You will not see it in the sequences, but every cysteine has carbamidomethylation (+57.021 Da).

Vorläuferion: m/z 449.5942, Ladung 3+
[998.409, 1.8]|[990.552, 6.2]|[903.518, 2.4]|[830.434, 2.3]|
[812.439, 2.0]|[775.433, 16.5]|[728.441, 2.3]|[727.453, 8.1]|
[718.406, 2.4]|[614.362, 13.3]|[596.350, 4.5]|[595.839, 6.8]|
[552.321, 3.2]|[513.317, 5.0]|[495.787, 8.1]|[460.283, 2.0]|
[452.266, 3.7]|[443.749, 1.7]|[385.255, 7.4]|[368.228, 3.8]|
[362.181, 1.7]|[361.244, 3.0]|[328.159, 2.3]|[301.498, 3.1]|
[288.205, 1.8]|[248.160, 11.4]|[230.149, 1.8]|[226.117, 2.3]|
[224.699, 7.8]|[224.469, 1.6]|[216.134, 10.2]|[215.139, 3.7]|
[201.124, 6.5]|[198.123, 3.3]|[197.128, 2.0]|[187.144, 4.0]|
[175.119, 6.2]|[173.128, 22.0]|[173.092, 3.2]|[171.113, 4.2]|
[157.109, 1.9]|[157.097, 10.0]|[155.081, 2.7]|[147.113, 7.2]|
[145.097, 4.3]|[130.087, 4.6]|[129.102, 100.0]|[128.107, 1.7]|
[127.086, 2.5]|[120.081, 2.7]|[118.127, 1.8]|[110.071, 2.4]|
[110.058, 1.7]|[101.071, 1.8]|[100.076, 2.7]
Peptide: GVSLSKGGNVSLTK
Match probability: 99%
Runners-up: none found
Formula: C57H103N17O20; Theoretical neutral mass: 1345.7565 Da; Precursor error: +3.1 ppm; Intensity explained: 68%; Backbone bonds with an ion: 9 of 13; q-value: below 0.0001; Protein: TerD family protein (OGH68_10700, A0ABY6I829); Protein's organism: Streptomyces peucetius; Observed mass: 1345.761 Da; Residues whose order the peaks leave open: G1-V2, G8-S11
Assigned peaks: a2 129.102; y1-NH3 130.087; y1 147.113; b2 157.097; internal SL-CO 173.128; internal LT-CO 187.144; internal LT-H2O 197.128; internal SL 201.124; internal LT 215.139; a3 216.134; b3-H2O 226.117; y2-H2O 230.149; y2 248.160; internal GGNV 328.159; y3 361.244; y9-NH3++ 443.749; y9++ 452.266; y10++ 495.787; y11++ 552.321; y12++ 595.839; y7 718.406; y8 775.433; y9 903.518; y10 990.552

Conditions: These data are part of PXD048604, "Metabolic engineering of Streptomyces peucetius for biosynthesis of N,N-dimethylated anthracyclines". This one is from Streptomyces peucetius subsp. caesius. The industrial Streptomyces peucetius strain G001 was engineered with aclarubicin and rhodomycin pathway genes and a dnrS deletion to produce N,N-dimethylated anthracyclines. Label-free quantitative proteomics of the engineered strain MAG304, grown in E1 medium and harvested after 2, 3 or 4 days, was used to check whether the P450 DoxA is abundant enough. Protein digestion was performed with trypsin. Setup: Q Exactive HF, HCD.